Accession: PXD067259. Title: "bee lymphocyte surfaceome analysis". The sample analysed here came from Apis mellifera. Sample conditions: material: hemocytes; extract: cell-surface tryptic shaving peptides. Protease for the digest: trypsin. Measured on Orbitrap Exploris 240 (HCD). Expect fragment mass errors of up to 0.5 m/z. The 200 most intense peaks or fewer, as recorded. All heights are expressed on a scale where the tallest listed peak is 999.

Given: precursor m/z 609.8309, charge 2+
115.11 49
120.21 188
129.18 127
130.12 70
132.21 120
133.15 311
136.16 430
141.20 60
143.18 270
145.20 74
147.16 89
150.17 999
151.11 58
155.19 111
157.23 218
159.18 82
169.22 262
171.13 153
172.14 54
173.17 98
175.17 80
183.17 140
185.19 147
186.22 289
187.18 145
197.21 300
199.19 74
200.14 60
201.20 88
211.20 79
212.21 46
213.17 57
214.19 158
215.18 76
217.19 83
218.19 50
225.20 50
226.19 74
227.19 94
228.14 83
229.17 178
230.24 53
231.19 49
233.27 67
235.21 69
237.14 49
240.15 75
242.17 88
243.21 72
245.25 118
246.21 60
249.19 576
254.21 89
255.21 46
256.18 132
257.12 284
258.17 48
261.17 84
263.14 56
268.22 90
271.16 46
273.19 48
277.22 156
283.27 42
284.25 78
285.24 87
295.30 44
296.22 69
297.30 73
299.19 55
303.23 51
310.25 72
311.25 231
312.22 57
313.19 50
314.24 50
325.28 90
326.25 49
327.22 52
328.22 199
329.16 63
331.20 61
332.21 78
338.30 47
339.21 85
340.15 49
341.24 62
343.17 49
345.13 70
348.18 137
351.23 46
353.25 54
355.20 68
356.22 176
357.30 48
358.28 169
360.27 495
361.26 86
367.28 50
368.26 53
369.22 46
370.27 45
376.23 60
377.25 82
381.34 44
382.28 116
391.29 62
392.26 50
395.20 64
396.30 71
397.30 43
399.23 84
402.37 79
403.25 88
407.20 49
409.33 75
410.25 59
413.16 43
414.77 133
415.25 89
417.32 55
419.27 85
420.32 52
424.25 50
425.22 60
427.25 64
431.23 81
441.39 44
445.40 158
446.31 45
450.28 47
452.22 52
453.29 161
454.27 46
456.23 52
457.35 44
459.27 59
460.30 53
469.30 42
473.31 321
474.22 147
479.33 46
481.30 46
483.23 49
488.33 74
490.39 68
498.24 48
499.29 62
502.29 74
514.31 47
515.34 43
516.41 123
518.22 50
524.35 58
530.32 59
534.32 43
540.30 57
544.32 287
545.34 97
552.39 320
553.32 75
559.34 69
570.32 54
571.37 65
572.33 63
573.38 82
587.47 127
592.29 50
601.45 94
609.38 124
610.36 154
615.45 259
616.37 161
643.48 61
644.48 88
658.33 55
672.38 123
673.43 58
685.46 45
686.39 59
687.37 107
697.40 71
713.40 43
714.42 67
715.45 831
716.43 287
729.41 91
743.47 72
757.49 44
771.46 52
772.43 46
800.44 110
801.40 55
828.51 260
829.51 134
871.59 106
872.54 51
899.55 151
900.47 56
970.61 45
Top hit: VGAGAPVYLAAVM
How sure: 99%
Elemental formula: C56H91N13O15S
Cleavages seen: 10 of 12
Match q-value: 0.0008
Measured neutral mass: 1217.647 Da
Cleavage: one end was not made by the enzyme
Fragment assignments: {"129.18": "a2", "136.16": "imm Y", "150.17": "y1", "157.23": "b2", "249.19": "y2", "285.24": "b4", "328.22": "a5", "356.22": "b5", "357.30": "b5 iso1", "391.29": "y4", "453.29": "b6", "454.27": "b6 iso1", "534.32": "b7-H2O", "552.39": "b7", "553.32": "b7 iso1", "697.40": "b8-H2O", "715.45": "b8", "716.43": "b8 iso1", "828.51": "b9", "829.51": "b9 iso1", "899.55": "b10", "900.47": "b10 iso1", "970.61": "b11"}